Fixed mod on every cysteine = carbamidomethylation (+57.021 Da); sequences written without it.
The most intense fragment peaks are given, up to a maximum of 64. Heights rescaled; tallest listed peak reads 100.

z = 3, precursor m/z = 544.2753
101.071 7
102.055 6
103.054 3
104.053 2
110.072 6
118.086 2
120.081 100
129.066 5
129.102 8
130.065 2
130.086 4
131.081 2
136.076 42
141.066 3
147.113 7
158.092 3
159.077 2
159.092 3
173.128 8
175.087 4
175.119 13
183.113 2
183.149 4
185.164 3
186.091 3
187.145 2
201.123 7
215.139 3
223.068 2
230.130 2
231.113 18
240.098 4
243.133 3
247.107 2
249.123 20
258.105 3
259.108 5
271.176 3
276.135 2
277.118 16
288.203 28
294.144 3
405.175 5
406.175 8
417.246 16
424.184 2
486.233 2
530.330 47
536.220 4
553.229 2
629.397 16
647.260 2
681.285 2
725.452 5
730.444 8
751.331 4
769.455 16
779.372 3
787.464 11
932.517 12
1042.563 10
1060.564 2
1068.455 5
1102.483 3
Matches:
1. EFFEQYGTVLELR - 99%
Matched intensity: 75% | Bonds covered: 11 of 12 | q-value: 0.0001 | Protein match: Ras GTPase-activating protein-binding protein 1 isoform X1 (g3bp1, A0A8M2BKD5) | Organism: Danio rerio | Order not fixed by the main ion series: E1-F2
Matched peaks:
imm(F)	120.08
y4	530.33
imm(Y)	136.08
y2	288.20
a2	249.12
b2	277.12
y3	417.25
y5	629.40
y7-H2O	769.46
y1	175.12
y8-H2O	932.52
y7	787.46
internal TV-CO	173.13
y6	730.44
b3-H2O	406.18
imm(Q)	101.07
internal TV	201.12
a1	102.06
internal FEQ	405.18
b2-H2O	259.11
internal LE-CO	215.14
y1-NH3	158.09
internal LE	243.13
y2-NH3	271.18
internal GT-H2O	141.07
internal GT	159.08
b5	681.29
internal GT-CO	131.08
b3	424.18
b4	553.23
internal TV-H2O	183.11

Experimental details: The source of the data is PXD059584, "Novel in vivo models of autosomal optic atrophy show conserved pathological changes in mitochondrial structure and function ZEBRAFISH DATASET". The biological source of the sample is Danio rerio. Conditions of this sample: material: larval heads. Proteolytic enzyme: trypsin. Data acquired on Q Exactive. Charge deconvolution was applied to those fragments whose charge was readable.